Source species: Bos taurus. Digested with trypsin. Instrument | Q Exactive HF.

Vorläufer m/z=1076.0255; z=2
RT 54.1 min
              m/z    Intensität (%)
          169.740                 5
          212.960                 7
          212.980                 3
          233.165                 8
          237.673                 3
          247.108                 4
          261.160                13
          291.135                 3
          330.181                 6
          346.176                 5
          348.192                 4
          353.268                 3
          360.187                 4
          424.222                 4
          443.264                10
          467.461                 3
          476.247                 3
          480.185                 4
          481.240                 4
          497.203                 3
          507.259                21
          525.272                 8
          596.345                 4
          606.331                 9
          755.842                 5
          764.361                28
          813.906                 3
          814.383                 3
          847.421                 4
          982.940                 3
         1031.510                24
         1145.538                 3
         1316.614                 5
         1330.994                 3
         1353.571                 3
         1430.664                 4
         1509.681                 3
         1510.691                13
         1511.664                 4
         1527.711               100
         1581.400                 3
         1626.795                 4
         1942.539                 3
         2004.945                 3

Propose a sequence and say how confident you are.
FLYTVPNGNNPSGNSLTAER (99%)

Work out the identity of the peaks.
y4: 476.247
y8: 847.421
y10 +PS: 1031.510
y11 +N: 1145.538
y13 +GN: 1316.614
y14 +N: 1430.664
y15 +P: 1527.711
y15++: 764.361
y16 +V: 1626.795
y16++: 813.906
b2 +FL: 261.160
b3 +Y: 424.222
b4 +T: 525.272
y15-H2O: 1509.681
y15-NH3: 1510.691
y15-NH3++: 755.842
b4-H2O: 507.259
b5-H2O: 606.331
a2: 233.165

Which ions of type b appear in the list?
b2, b3 and b4.

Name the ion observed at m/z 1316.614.
For m/z 1316.614, the assignment is y13: the last 13 residues (GNNPSGNSLTAER), charge 1+.